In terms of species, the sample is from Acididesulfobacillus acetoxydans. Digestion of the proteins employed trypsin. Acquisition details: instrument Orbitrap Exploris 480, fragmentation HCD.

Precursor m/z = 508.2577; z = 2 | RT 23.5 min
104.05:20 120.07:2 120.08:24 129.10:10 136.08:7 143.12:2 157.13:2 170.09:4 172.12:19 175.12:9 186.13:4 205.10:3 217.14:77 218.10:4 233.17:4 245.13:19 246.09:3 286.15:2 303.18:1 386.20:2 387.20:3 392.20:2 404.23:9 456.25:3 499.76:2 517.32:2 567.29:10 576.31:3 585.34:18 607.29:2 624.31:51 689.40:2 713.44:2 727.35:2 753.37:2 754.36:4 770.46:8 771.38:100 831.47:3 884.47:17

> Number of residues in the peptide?
Residues: 8.

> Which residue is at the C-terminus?
R, that is, arginine.

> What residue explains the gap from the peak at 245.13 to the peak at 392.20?
Observed 147.07, residue mass 147.07, matched to phenylalanine (F).

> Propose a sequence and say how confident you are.
1. MLFGYTQR [almost certain, 99%]

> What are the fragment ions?
104.05 = imm M | 120.08 = imm F | 136.08 = imm Y | 175.12 = y1 | 205.10 = int FG | 217.14 = a2 | 245.13 = b2 | 286.15 = y2-NH3 | 303.18 = y2 | 386.20 = y6++ | 387.20 = y3-NH3 | 392.20 = b3 | 404.23 = y3 | 567.29 = y4 | 607.29 = y5-NH3 | 624.31 = y5 | 753.37 = y6-H2O | 754.36 = y6-NH3 | 771.38 = y6 | 884.47 = y7